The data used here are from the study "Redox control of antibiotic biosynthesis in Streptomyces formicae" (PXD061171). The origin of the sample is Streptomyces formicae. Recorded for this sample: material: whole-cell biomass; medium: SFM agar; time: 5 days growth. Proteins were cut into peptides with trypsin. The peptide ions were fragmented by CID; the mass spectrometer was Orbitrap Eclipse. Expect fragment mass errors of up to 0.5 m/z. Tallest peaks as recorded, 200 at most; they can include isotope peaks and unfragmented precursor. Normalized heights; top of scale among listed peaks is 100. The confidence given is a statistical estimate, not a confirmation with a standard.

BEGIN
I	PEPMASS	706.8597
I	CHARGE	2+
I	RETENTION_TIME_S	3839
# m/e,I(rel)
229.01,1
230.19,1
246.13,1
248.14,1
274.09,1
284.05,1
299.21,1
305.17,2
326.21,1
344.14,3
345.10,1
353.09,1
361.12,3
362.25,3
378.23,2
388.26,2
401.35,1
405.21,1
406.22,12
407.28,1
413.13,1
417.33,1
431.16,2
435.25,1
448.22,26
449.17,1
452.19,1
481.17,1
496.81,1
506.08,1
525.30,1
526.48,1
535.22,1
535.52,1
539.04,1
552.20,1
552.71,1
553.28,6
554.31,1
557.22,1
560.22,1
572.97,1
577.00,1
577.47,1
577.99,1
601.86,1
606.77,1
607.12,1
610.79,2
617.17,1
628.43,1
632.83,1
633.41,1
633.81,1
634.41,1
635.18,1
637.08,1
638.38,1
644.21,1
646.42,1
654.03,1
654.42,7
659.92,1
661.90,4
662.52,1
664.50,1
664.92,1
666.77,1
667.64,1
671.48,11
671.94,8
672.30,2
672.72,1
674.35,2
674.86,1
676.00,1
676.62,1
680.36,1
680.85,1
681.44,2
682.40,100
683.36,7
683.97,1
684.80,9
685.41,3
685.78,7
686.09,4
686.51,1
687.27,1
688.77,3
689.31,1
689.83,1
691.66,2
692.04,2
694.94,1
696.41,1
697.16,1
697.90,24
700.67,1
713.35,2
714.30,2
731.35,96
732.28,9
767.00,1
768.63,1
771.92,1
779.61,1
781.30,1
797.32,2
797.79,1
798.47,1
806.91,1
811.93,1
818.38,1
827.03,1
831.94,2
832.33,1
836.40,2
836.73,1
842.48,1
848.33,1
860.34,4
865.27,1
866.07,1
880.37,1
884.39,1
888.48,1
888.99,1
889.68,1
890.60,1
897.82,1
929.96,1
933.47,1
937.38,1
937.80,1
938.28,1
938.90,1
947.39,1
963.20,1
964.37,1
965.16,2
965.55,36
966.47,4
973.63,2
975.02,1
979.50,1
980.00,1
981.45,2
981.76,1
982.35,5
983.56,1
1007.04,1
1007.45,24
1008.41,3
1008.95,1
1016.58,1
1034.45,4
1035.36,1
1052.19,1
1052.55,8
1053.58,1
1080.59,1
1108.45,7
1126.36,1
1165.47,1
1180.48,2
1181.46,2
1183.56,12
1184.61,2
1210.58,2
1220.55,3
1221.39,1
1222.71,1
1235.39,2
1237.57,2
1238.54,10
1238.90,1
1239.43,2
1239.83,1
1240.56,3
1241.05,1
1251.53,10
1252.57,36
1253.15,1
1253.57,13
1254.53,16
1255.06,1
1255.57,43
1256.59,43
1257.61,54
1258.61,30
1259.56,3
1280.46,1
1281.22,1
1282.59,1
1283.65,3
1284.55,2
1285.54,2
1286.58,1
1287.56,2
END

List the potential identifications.
[+304.2071]-TFEPGESWR (prob. 0.99)

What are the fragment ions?
361.12: y2 | 448.22: y3 | 731.35: y6 | 860.34: y7 | 1007.45: y8 | 406.22: b1 | 553.28: b2 | 682.40: b3 | 965.55: b6 | 1052.55: b7 | 1238.54: b8 | 344.14: y2-NH3 | 431.16: y3-NH3 | 1034.45: b7-H2O | 1220.55: b8-H2O | 654.42: a3 | 1210.58: a8 | 697.90: prec-H2O(2+) | 407.28: b1 M+1 | 449.17: y3 M+1 | 554.31: b2 M+1 | 683.36: b3 M+1 | 732.28: y6 M+1 | 966.47: b6 M+1 | 1008.41: y8 M+1 | 1035.36: b7-H2O M+1 | 1053.58: b7 M+1 | 1221.39: b8-H2O M+1

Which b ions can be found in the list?
b1, b2, b3, b6, b7 and b8.

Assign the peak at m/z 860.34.
Assignment for m/z 860.34: y7, i.e. the last 7 residues (EPGESWR), charge 1+.